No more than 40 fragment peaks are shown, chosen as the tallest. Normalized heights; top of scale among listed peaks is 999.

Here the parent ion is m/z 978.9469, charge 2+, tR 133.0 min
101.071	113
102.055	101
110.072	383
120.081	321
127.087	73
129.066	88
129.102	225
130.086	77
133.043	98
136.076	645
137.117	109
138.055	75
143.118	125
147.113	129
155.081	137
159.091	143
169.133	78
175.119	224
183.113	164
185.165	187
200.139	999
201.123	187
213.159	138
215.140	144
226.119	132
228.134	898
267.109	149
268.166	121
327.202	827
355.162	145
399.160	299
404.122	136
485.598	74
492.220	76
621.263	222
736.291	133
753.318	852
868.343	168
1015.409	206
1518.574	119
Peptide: NLVINC[+57.0215]EVFDPQEHEN
Confidence: probable, 90%
Molecular formula: C83H125N23O30S | Monoisotopic mass: 1955.8683 Da | Precursor mass error: +5.6 ppm | Backbone bonds with an ion: 6 of 15 | Source protein: Histidine-rich glycoprotein (HRG, P04196) | Protein's organism: Homo sapiens
Annotated peaks:
101.071	113 = Q immonium
102.055	101 = E immonium
110.072	383 = H immonium
120.081	321 = F immonium
127.087	73 = unassigned
129.066	88 = unassigned
129.102	225 = unassigned
130.086	77 = unassigned
133.043	98 = C(cam) immonium
136.076	645 = unassigned
137.117	109 = unassigned
138.055	75 = unassigned
143.118	125 = unassigned
147.113	129 = unassigned
155.081	137 = unassigned
159.091	143 = unassigned
169.133	78 = unassigned
175.119	224 = unassigned
183.113	164 = unassigned
185.165	187 = internal LV-CO
200.139	999 = a2
201.123	187 = unassigned
213.159	138 = internal LV
215.140	144 = unassigned
226.119	132 = internal PQ
228.134	898 = b2
267.109	149 = internal EH
268.166	121 = unassigned
327.202	827 = b3
355.162	145 = internal PQE
399.160	299 = y3
404.122	136 = internal NC[+57.0215]E
485.598	74 = unassigned
492.220	76 = internal PQEH
621.263	222 = internal PQEHE
736.291	133 = y6-NH3
753.318	852 = y6
868.343	168 = y7
1015.409	206 = y8
1518.574	119 = unassigned

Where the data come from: Material from Homo sapiens was analysed. Deep proteomic profiling of 40 formalin-fixed paraffin-embedded breast tumours of three subtypes (oestrogen/progesterone receptor positive, Her2 positive and triple negative) to find subtype-specific protein networks and a predictive protein signature. Each tumour was spiked with a heavy-labelled super-SILAC mix of breast cell lines and fractionated into about six peptide fractions. The super-SILAC mix was also run alone. Experimental condition: material: breast tumour tissue (FFPE) spiked with super-SILAC mix. Fragmentation used: HCD.